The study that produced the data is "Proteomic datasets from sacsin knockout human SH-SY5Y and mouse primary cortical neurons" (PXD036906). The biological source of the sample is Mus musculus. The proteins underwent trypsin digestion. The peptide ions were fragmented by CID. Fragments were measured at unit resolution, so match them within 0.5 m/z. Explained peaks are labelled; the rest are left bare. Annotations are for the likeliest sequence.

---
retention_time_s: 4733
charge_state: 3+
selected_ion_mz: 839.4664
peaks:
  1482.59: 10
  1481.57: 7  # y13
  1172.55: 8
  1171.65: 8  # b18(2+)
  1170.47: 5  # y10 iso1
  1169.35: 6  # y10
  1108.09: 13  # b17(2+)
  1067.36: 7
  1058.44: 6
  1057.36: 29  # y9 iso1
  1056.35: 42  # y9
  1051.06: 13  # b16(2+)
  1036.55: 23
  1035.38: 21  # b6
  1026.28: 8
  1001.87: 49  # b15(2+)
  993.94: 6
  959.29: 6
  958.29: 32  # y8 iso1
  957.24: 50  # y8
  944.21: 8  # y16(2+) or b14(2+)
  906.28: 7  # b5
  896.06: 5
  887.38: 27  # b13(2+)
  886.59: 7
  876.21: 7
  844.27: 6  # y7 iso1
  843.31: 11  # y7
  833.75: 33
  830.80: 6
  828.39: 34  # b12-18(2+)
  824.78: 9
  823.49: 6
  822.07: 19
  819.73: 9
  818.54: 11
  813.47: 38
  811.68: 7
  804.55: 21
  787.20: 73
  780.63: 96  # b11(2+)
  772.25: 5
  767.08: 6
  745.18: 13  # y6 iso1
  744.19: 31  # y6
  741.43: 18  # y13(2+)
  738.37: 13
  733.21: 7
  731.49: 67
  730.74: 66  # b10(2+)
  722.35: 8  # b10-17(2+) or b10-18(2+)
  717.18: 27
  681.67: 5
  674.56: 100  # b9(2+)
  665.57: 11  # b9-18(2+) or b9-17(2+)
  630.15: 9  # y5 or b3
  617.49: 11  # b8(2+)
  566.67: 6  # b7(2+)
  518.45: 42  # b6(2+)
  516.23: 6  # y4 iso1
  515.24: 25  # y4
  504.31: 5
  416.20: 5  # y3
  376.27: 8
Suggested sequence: [TMT6plex]-RPFYIEPTNIVNVNDVIQR
Estimated confidence: 0.99
Intensity explained: 64%; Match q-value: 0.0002; Organism: Mus musculus; Measured neutral mass: 2515.377 Da; Residues whose order the peaks leave open: R1-I5, N14-D15